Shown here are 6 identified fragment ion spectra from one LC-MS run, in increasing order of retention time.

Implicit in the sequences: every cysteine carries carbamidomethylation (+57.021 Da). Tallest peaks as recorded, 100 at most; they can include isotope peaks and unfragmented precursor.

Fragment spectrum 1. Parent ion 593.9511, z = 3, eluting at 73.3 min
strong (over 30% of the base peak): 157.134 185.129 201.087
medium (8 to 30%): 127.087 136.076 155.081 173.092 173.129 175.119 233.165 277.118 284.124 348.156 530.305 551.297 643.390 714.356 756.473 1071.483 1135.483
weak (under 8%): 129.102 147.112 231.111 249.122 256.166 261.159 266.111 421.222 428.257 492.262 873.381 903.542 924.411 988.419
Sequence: ALAEFLFDDEHAM[Oxidation]VR
How sure: almost certain
Competing matches: none
PTMs: oxidation on M13; Error: +1.0 ppm; Matched intensity: 47%; Bonds covered: 8 of 14
Identified fragments:
157.13 → a2
175.12 → y1
185.13 → b2
256.17 → b3
348.16 → internal-AEF
421.22 → y3
492.26 → y4
873.38 → y7
924.41 → y8-CH4SO
988.42 → y8
1071.48 → y9-CH4SO
1135.48 → y9

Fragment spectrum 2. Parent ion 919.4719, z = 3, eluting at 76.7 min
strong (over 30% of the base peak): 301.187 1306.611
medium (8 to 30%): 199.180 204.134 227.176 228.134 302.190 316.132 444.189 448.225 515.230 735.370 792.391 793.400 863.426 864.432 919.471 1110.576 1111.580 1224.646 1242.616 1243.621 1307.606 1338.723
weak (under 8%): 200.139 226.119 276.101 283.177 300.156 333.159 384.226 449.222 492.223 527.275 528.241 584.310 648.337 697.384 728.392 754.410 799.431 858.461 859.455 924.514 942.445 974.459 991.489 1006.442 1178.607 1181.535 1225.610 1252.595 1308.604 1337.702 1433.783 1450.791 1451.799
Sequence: LLSSGPQAGLGEINLPAM[Oxidation]QAGSSIM[Oxidation]PGK
How sure: almost certain
Competing matches: none
PTMs: oxidation on M18 and oxidation on M25; Error: +2.0 ppm; Matched intensity: 86%; Bonds covered: 14 of 27; Protein: Aspartate ammonia-lyase (PWF71_09765, A0AAJ5V9R9)
Identified fragments:
199.18 → a2
200.14 → internal-IN-CO
204.13 → y2
226.12 → internal-PQ
227.18 → b2
228.13 → internal-IN
276.10 → internal-M[Oxidation]Q
283.18 → y3-H2O
300.16 → internal-LGE
301.19 → y3
302.19 → y3 iso1
316.13 → internal-PAM[Oxidation]
384.23 → y4-CH4SO
444.19 → internal-PAM[Oxidation]Q
448.23 → y4
515.23 → internal-PAM[Oxidation]QA
648.34 → y6
728.39 → y8-CH4SO
735.37 → y7
754.41 → b8
792.39 → y8
793.40 → y8 iso1
799.43 → y9-CH4SO
863.43 → y9
864.43 → y9 iso1
919.47 → p^3
924.51 → b10
974.46 → y10-NH3
991.49 → y10
1110.58 → b12
1111.58 → b12 iso1
1242.62 → y13-CH4SO
1243.62 → y13-CH4SO iso1
1306.61 → y13
1307.61 → y13 iso1
1308.60 → y13 iso2
1337.70 → b14
1450.79 → b15
1451.80 → b15 iso1

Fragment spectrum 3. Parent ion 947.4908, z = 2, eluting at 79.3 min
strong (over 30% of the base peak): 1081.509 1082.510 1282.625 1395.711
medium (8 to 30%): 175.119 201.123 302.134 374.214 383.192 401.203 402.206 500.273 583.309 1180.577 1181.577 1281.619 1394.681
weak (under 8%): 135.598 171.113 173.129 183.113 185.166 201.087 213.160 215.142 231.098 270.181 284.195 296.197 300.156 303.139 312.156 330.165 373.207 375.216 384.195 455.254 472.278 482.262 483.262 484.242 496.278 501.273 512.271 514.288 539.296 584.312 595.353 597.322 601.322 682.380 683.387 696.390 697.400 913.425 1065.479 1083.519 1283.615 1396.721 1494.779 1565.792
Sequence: VTEAVITVPAYFNDAQR
How sure: almost certain
Competing matches: none
PTMs: none; Error: +2.0 ppm; Matched intensity: 50%; Bonds covered: 10 of 16; Protein: Chaperone protein DnaK (dnaK_1, A0A4Y4B509)
Identified fragments:
171.11 → internal-AV
173.13 → a2
175.12 → y1
183.11 → b2-H2O
185.17 → internal-VI-CO
201.09 → internal-EA
201.12 → b2
213.16 → internal-VI
231.10 → internal-TE
284.20 → internal-AVI
300.16 → internal-EAV
302.13 → internal-TEA
303.14 → internal-TEA iso1
312.16 → b3-H2O
330.17 → b3
373.21 → a4
374.21 → y3
375.22 → y3 iso1
383.19 → b4-H2O
384.20 → b4-H2O iso1
401.20 → b4
402.21 → b4 iso1
472.28 → a5
482.26 → b5-H2O
483.26 → b5-H2O iso1
500.27 → b5
501.27 → b5 iso1
595.35 → b6-H2O
696.39 → b7-H2O
913.43 → y7
1081.51 → y9
1180.58 → y10
1281.62 → y11

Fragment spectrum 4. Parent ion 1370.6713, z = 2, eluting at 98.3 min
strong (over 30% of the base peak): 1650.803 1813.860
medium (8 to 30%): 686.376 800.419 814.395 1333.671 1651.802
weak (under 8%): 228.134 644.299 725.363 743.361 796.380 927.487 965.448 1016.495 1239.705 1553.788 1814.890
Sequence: VALESGADAIYPGYGFLSENPELAEK
How sure: highly likely
Competing matches: none
PTMs: none; Error: +0.0 ppm; Matched intensity: 84%; Bonds covered: 8 of 25
Identified fragments:
686.38 → y6
743.36 → b8
800.42 → y7
814.40 → b9
927.49 → b10
1016.50 → y9
1333.67 → y12
1650.80 → y15
1651.80 → y15 iso1
1813.86 → y16

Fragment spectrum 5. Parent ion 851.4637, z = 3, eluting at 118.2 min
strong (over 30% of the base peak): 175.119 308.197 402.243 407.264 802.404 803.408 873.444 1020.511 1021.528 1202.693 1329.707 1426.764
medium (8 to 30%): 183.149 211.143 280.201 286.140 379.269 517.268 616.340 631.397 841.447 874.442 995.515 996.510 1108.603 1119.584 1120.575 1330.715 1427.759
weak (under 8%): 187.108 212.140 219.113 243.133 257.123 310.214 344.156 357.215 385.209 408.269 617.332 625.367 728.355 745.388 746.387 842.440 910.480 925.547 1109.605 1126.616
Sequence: VADVSQQIATLPPLVFAGEVDNLR
How sure: almost certain
Competing matches: none
PTMs: none; Error: +1.8 ppm; Matched intensity: 84%; Bonds covered: 15 of 23
Identified fragments:
175.12 → y1
183.15 → internal-LP-CO
187.11 → internal-VS
211.14 → internal-LP
219.11 → internal-FA
257.12 → internal-QQ
286.14 → b3
308.20 → internal-LPP
310.21 → internal-PLV
344.16 → internal-SQQ
357.22 → a4
385.21 → b4
402.24 → y3
407.26 → internal-PPLV
408.27 → internal-PPLV iso1
517.27 → y4
616.34 → y5
625.37 → internal-PPLVFA
728.36 → b7
745.39 → y6
802.40 → y7
803.41 → y7 iso1
841.45 → b8
873.44 → y8
874.44 → y8 iso1
995.52 → b10-H2O
996.51 → b10-H2O iso1
1020.51 → y9
1108.60 → b11-H2O
1109.61 → b11-H2O iso1
1119.58 → y10
1126.62 → b11
1329.71 → y12
1330.72 → y12 iso1
1426.76 → y13
1427.76 → y13 iso1

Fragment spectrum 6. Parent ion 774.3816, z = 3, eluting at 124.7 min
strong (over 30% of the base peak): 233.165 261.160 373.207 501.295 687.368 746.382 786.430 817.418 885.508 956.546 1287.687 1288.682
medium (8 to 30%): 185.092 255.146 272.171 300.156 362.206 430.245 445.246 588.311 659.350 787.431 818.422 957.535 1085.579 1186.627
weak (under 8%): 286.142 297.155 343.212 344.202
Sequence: ESMTVDALTSALDAVASASASAPR
How sure: highly likely
Competing matches: none
PTMs: none; Error: +0.6 ppm; Matched intensity: 37%; Bonds covered: 8 of 23
Identified fragments:
255.15 → y2-NH3
272.17 → y2
286.14 → y6-NH3^2
300.16 → internal-DAL
343.21 → y3
373.21 → internal-ALTS
430.25 → y4
588.31 → y6
659.35 → y7
687.37 → y15^2
746.38 → y8
817.42 → y9
818.42 → y9 iso1

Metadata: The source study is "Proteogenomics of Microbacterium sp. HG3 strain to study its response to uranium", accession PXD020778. Sample origin: Microbacterium sp. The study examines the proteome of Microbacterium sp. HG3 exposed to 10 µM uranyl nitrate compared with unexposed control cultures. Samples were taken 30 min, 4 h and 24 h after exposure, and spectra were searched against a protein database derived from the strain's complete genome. Experimental condition: strain: HG3. enzyme=trypsin. MS/MS acquired on Q Exactive HF.